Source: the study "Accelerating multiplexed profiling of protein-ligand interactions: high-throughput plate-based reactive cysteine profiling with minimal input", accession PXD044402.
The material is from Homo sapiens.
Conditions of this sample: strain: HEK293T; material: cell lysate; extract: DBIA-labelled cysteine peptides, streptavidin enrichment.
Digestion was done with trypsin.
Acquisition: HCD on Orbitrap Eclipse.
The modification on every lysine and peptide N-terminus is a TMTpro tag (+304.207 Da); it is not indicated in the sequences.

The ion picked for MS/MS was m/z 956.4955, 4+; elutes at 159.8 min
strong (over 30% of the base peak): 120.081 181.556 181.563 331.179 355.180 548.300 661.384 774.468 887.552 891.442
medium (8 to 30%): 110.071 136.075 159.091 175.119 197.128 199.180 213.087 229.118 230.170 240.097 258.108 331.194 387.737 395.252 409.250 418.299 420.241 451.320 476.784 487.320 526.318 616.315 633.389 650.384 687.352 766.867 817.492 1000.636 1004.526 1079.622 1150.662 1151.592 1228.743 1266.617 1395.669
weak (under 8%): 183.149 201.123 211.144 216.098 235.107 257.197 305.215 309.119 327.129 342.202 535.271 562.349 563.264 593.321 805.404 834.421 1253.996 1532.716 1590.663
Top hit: DQILLLIDIEQSYINTNHEDFIGFANAQQR [near certain, 99%]
Molecular formula: C164[13C]7H265N43[15N]2O54; Mass error: -0.5 ppm; Matched intensity: 41%; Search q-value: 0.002; Protein's organism: Homo sapiens; Precursor neutral mass: 3821.953 Da
Peak identities: 110.071 -> imm H | 120.081 -> imm F | 136.075 -> imm Y | 175.119 -> y1 | 305.215 -> tag ion | 342.202 -> internal LID | 420.241 -> b1 | 548.300 -> b2 | 616.315 -> y5 | 633.389 -> a3 | 661.384 -> b3 | 687.352 -> y6 | 766.867 -> y13^2 | 774.468 -> b4 | 834.421 -> y7 | 887.552 -> b5 | 891.442 -> y8 | 1000.636 -> b6 | 1004.526 -> y9 | 1151.592 -> y10 | 1228.743 -> b8 | 1266.617 -> y11 | 1395.669 -> y12 | 1532.716 -> y13